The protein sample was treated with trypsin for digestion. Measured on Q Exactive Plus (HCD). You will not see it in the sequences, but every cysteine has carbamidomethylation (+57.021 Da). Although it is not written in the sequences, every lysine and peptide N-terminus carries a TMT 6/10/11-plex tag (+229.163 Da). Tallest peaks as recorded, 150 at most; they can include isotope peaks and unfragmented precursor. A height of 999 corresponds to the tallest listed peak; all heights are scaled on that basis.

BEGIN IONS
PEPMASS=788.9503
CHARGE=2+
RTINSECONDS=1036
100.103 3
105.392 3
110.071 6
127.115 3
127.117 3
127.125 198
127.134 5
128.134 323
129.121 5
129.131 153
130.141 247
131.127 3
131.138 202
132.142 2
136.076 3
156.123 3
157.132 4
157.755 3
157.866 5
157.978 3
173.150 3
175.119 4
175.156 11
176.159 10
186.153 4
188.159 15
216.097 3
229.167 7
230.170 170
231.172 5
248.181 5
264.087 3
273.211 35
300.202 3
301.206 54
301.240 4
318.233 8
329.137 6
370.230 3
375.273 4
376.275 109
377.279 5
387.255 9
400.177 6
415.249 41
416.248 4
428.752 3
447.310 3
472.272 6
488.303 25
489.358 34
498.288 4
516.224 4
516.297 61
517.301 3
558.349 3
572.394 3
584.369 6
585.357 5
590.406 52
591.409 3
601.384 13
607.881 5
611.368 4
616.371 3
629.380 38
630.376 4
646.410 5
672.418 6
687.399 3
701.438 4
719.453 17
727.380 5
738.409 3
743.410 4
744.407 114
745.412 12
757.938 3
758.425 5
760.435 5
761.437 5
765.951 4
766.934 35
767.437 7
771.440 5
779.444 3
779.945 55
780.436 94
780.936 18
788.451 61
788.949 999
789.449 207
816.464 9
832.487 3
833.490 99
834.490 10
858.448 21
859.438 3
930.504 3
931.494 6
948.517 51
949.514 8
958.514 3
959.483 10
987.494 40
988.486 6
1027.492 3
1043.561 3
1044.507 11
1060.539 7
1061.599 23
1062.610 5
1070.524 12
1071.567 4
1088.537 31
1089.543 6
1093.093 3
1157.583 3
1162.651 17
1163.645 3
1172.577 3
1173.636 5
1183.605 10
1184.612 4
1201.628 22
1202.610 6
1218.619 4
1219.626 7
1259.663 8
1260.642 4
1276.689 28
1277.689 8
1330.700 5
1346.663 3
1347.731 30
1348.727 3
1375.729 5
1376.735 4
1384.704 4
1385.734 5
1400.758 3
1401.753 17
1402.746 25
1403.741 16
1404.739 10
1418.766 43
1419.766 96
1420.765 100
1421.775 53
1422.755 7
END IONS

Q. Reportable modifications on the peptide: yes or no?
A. None to report.

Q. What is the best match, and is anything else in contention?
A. ANTIDNETLK
Posterior probability: 99%

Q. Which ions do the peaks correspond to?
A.
precursor 2+	788.949
reporter ion	128.134
reporter ion	130.141
precursor 2+ M+1	789.449
reporter ion	131.138
reporter ion	127.125
whole tag	230.170
reporter ion	129.131
b5	744.407
y1	376.275
y5	833.490
precursor-NH3 2+	780.436
b3	516.297
precursor-H2O 2+	779.945
b1	301.206
y3	590.406
y6	948.517
b2	415.249
b7	987.494
b4	629.380
a1	273.211
y2	489.358
b8	1088.537
y9	1276.689
a3	488.303
y7	1061.599
b9	1201.628
b6	858.448
precursor-NH3 2+ M+1	780.936
y4	719.453
y8	1162.651
a4	601.384
b8-H2O	1070.524
b5 M+1	745.412
y5 M+1	834.490
b9-H2O	1183.605
y5-NH3	816.464
a2	387.255
y9-NH3	1259.663
y6 M+1	949.514
y9 M+1	1277.689
a8	1060.539
y6-NH3	931.494
b8 M+1	1089.543
reporter ion	127.134
b5-NH3	727.380
a9	1173.636
y1 M+1	377.279
whole tag M+1	231.172
y7 M+1	1062.610
b9-H2O M+1	1184.612
b4-H2O	611.368
y4-H2O	701.438
b3-H2O	498.288
internal-NT	216.097
y6-H2O	930.504
b3 M+1	517.301
y3 M+1	591.409
y3-H2O	572.394
y8 M+1	1163.645
reporter ion M+1	132.142